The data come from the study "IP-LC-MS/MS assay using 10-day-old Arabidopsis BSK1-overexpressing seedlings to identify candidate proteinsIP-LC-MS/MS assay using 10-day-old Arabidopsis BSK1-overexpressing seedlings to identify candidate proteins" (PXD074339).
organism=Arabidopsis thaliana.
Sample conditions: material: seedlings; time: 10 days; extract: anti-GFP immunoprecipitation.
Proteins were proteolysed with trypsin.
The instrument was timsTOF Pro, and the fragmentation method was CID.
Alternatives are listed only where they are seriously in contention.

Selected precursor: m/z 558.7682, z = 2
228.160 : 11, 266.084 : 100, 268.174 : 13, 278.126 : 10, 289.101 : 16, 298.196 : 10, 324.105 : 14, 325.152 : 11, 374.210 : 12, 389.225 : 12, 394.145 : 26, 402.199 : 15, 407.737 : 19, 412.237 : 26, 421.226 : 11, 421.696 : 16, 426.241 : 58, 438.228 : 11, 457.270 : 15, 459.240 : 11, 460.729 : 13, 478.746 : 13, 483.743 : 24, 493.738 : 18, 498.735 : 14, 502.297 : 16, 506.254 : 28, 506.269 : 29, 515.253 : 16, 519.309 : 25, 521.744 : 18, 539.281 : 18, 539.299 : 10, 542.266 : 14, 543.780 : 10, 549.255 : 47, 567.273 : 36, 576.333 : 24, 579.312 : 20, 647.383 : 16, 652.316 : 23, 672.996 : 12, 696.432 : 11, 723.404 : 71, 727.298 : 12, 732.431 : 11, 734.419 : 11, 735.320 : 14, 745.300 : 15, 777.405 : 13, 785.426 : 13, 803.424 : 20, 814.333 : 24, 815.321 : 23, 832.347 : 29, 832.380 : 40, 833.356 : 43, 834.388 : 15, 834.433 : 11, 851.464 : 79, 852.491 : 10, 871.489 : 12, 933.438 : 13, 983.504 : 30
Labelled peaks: 266.084 -> y2; 394.145 -> y3; 506.254 -> b8++; 519.309 -> b4; 567.273 -> internal PHGFQ; 576.333 -> b5; 723.404 -> b6; 814.333 -> y7-H2O; 815.321 -> y7-NH3; 832.347 -> y7; 834.433 -> b7-NH3; 851.464 -> b7
Shortlist:
#1 (cam)-KVPHGFQC(cam)S - tentative
#2 K(cam)VPHGFQC(cam)S - speculative
Neutral mass: 1115.522 Da